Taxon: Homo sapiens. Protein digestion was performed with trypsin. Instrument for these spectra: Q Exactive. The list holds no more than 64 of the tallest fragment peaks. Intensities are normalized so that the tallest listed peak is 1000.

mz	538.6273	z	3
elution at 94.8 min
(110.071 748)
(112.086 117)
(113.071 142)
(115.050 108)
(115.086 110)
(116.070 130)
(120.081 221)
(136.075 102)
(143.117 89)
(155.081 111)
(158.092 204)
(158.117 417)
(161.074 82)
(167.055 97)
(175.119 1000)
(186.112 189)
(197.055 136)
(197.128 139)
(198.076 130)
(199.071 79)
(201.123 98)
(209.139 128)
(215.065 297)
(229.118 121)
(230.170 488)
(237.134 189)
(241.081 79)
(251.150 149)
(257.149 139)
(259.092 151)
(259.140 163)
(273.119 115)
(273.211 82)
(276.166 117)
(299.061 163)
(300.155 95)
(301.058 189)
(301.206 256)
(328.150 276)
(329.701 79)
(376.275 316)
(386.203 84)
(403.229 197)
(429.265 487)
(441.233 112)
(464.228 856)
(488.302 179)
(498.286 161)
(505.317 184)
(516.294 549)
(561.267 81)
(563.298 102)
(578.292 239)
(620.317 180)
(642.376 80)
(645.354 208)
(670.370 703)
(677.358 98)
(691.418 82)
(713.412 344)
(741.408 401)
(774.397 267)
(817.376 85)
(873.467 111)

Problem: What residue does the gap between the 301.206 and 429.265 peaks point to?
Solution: The residue matching the gap of 128.059 is glutamine (Q), residue mass 128.059.

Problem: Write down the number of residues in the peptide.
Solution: The peptide is 13 residues long.

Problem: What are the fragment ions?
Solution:
* 112.086 = immonium R-NH3
* 158.092 = y1-NH3
* 175.119 = y1
* 230.170 = tag ion
* 273.119 = y2-NH3
* 273.211 = a1
* 300.155 = AVE internal
* 301.206 = b1
* 386.203 = y3-NH3
* 403.229 = y3
* 429.265 = b2
* 488.302 = a3
* 498.286 = b3-H2O
* 516.294 = b3
* 642.376 = a5
* 645.354 = y5
* 670.370 = b5
* 713.412 = a6
* 741.408 = b6
* 774.397 = y6
* 873.467 = y7

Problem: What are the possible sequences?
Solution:
* [TMT6plex]-AQSPGAVEEILDR, 99%